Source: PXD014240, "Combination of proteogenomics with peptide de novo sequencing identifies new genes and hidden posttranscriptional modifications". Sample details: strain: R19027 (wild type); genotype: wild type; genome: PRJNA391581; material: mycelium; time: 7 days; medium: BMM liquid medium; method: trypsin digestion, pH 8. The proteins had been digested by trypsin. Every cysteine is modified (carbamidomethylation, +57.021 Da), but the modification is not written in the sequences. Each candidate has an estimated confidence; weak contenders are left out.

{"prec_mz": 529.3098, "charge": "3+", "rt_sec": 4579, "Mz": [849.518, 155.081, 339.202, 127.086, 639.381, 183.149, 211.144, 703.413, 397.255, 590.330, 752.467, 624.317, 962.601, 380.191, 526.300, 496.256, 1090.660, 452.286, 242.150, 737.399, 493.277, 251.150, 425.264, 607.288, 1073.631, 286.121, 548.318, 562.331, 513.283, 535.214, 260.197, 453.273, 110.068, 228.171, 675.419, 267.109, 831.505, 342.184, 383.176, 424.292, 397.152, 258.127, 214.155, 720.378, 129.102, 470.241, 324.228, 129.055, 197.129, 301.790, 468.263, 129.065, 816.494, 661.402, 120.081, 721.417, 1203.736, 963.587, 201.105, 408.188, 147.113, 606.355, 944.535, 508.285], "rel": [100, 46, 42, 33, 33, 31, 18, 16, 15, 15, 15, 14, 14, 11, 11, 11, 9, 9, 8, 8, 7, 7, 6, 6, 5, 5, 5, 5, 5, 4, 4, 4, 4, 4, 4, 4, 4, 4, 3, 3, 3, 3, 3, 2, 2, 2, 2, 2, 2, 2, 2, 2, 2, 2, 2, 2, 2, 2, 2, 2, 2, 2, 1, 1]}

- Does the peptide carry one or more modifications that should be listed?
  No.

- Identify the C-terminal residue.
  Lysine [K].

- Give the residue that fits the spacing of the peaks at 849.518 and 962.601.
  A difference of 113.083 is observed; it matches leucine or isoleucine (L/I), residue mass 113.084.

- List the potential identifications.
  GPMPLQLPILEHLK (confident, 99%)

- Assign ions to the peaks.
  127.086 a2; 129.102 y1-H2O; 147.113 y1; 155.081 b2; 183.149 internal-PL-CO; 211.144 internal-PL; 214.155 internal-LQ-CO; 242.150 internal-LQ; 251.150 internal-HL; 258.127 a3; 260.197 y2; 267.109 internal-EH; 286.121 b3; 324.228 internal-LPI; 339.202 internal-PLQ; 342.184 internal-MPL; 380.191 internal-LEH; 383.176 b4; 397.255 y3; 425.264 y7++; 452.286 internal-PLQL; 453.273 internal-PILE; 468.263 a5; 470.241 internal-MPLQ; 493.277 internal-ILEH; 496.256 b5; 508.285 y4-H2O; 526.300 y4; 590.330 internal-PILEH; 607.288 b6-NH3; 624.317 b6; 639.381 y5; 703.413 internal-PILEHL; 720.378 b7-NH3; 737.399 b7; 752.467 y6; 831.505 y7-H2O; 849.518 y7; 962.601 y8; 1073.631 y9-NH3; 1090.660 y9; 1203.736 y10

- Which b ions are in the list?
  b2, b3, b4, b5, b6 and b7.

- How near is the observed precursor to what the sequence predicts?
  That is an error of +0.9 ppm, since the calculated m/z is 529.3093.

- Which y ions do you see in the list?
  y1, y2, y3, y4, y5, y6, y7, y8, y9 and y10.